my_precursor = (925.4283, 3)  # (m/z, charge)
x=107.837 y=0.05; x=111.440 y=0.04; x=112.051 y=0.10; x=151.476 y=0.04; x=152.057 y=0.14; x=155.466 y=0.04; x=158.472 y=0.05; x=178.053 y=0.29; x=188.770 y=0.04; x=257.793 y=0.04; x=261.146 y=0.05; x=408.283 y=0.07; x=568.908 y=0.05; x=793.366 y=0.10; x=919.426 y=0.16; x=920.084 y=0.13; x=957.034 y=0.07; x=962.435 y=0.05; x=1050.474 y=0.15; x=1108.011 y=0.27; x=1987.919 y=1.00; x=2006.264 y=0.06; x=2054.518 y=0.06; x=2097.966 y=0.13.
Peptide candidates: {"QGC[Carbamidomethyl]TIVQPLDMEVGAGTSHPM[Oxidation]TC[Carbamidomethyl]LR": "55%", "another sequence or form": "45%"}
Identified fragments: 793.366 = y(6), 919.426 = p-H2O+++, 1108.011 = y(20)++, 1987.919 = y(18), 2097.966 = y(19)-H2O

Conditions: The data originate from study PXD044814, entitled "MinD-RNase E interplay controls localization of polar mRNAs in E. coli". The sample under study is from Escherichia coli. The sample: strain: chi1488 (minicell-producing); material: minicells (cell poles); extract: anti-GFP pull-down of MS2-GFP-bound RNA, on-bead tryptic digest. The proteins had been digested by trypsin. Instrument used: Q Exactive Plus. These are deconvoluted peaks, so an ion of higher charge, the precursor included, can appear at its 1+ m/z.